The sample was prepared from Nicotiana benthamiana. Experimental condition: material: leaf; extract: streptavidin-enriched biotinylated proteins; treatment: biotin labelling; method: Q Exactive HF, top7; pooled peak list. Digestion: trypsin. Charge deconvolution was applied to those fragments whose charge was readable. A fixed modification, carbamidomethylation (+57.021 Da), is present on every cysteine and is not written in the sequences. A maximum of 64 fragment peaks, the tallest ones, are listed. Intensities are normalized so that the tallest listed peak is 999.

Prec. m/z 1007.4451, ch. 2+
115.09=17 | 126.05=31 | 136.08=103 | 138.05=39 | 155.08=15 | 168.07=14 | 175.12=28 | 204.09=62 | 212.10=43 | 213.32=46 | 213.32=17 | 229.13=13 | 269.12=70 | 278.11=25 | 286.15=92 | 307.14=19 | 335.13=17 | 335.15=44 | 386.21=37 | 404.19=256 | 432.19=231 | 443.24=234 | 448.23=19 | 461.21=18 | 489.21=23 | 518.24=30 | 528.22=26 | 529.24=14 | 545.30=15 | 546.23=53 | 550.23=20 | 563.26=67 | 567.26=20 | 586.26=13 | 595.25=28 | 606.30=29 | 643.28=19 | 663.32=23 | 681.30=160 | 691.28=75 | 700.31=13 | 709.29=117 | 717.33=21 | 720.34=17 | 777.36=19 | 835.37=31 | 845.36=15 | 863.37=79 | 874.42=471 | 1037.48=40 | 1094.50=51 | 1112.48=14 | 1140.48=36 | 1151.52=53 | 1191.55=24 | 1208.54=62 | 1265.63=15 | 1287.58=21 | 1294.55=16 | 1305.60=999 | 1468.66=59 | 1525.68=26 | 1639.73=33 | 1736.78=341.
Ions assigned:
- 175.12: y1+
- 443.24: y5+
- 606.30: y6+
- 663.32: y7+
- 720.34: y8+
- 777.36: y9+
- 874.42: y10+
- 1037.48: y11+
- 1094.50: y12+
- 1151.52: y13+
- 1208.54: y14+
- 1305.60: y15+
- 1468.66: y16+
- 1525.68: y17+
- 1639.73: y19+
- 1736.78: y20+
- 278.11: b3+
- 432.19: b5+
- 489.21: b6+
- 546.23: b7+
- 709.29: b8+
- 863.37: b10+
- 1140.48: b13+
- 1294.55: b15+
- 528.22: b7-H2O+
- 691.28: b8-H2O+
- 845.36: b10-H2O+
- 404.19: a5+
- 461.21: a6+
- 518.24: a7+
- 681.30: a8+
- 835.37: a10+
- 1112.48: a13+
- 155.08: internal PG
- 212.10: internal PGG
- 269.12: internal PGGG
- 335.13: internal GGGY
- 529.24: internal PGGGYP
- 136.08: Imm-Y
Likeliest peptide: GGYPGGGYPGGGYPGGGYPGGGR, near certain
Modified residues: none
Monoisotopic mass: 2012.8765 Da
Precursor error: -0.4 ppm
Matched intensity: 84%
Cleavages seen: 17 of 22
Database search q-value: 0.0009
Source protein: Glycine-rich protein-like (LOC107791294, A0A1S3ZWU9)
Location: 55-77
Termini: one end was not made by the enzyme
Order not fixed by the main ion series: G1-Y3, P19-G22